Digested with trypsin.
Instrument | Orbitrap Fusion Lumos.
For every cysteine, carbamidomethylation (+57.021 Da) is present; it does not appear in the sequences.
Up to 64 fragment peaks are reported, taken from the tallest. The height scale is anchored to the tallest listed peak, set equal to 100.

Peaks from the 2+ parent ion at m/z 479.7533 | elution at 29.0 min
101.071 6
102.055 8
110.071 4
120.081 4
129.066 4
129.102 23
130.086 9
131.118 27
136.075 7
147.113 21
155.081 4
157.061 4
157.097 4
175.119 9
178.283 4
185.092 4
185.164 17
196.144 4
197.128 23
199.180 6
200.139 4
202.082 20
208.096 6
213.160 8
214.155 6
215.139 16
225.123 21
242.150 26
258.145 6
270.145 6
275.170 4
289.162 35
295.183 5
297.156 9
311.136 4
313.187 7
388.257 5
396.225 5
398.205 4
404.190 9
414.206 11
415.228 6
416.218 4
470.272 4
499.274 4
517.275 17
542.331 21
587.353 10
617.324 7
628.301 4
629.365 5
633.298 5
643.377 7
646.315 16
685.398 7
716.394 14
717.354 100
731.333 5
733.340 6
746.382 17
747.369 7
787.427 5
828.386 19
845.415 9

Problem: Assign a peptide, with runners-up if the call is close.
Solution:
- LQAELDNR: 99%

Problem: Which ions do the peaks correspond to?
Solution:
ion	m/z
immonium Q	101.07
immonium E	102.06
y1	175.12
a2	214.16
b2-NH3	225.12
b2	242.15
y2	289.16
b3	313.19
y3	404.19
y7-H2O²⁺	414.21
y4	517.28
y5-H2O	628.30
y5	646.32
y6	717.35
y7-NH3	828.39
y7	845.42